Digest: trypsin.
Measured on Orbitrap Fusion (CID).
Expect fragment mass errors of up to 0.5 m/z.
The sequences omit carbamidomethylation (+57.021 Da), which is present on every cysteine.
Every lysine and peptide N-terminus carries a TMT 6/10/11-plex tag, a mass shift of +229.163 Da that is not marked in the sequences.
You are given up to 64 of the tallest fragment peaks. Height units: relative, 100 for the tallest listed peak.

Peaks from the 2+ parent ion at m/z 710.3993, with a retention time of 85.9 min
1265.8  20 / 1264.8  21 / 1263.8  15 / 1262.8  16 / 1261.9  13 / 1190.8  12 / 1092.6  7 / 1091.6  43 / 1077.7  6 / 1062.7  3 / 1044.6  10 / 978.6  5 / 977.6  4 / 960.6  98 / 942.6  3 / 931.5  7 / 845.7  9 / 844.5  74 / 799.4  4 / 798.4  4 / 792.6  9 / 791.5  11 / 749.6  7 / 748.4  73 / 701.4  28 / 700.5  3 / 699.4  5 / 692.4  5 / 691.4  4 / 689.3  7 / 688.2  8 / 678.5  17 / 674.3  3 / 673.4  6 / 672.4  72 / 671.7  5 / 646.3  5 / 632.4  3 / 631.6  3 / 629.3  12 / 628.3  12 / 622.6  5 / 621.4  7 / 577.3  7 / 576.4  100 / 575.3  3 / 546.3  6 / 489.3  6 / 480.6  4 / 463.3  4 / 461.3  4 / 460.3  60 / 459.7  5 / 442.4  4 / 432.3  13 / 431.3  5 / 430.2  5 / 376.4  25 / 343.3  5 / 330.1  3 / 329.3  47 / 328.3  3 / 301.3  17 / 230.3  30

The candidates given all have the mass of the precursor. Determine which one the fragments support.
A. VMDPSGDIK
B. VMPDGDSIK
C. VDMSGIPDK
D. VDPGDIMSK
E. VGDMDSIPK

It is B, VMPDGDSIK.

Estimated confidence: firm
Matched peaks: 301.3 -> a1, 329.3 -> b1, 376.4 -> y1, 432.3 -> a2 or y6++, 442.4 -> b2-H2O, 460.3 -> b2, 461.3 -> b2 M+1, 489.3 -> y2, 546.3 -> y8++, 576.4 -> y3, 577.3 -> y3 M+1, 672.4 -> b4, 691.4 -> y4, 748.4 -> y5, 749.6 -> y5 M+1, 844.5 -> b6, 931.5 -> b7, 942.6 -> y7-H2O, 960.6 -> y7, 1044.6 -> b8, 1091.6 -> y8, 1092.6 -> y8 M+1